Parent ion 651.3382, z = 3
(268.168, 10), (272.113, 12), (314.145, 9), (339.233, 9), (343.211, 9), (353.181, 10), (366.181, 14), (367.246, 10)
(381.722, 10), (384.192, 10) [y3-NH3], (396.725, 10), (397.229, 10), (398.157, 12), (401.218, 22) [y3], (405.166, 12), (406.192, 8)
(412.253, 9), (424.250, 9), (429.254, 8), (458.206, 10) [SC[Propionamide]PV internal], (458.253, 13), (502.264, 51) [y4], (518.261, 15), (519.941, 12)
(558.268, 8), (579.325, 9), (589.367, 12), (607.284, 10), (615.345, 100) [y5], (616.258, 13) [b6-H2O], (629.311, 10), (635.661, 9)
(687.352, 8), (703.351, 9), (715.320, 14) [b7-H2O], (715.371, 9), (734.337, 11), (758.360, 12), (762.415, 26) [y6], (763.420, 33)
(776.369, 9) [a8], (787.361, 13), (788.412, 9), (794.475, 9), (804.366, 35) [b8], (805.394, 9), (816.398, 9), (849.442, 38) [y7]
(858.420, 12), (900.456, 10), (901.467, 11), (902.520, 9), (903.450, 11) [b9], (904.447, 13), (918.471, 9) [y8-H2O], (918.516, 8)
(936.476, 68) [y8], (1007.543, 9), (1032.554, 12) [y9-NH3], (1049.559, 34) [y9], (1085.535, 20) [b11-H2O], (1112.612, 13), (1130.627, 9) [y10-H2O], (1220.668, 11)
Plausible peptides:
1. FGASC[Propionamide]PVAVLSSFLTPER	high
PTMs: propionamide on C5
Molecular formula: C88H138N22O26S
Monoisotopic mass: 1950.9873 Da
Mass error: +2.8 ppm
Matched intensity: 50%
Bonds covered: 8 of 17
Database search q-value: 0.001
Protein: Alpha-mannosidase 2C1 (MAN2C1, Q9NTJ4)
Protein positions: 36-53
Organism: Homo sapiens
Neutral mass: 1950.993 Da
Cleavage: one end was not made by the enzyme
Residues whose order the peaks leave open: F1-A8, P16-R18

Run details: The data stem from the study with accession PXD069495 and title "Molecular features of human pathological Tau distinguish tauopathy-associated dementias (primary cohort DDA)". The sample derives from Homo sapiens. Conditions of this sample: material: cerebral cortex; clinical group: Alzheimer disease; extract: sarkosyl-insoluble fraction. The enzyme used for digestion was trypsin. Instrument of acquisition: timsTOF Pro.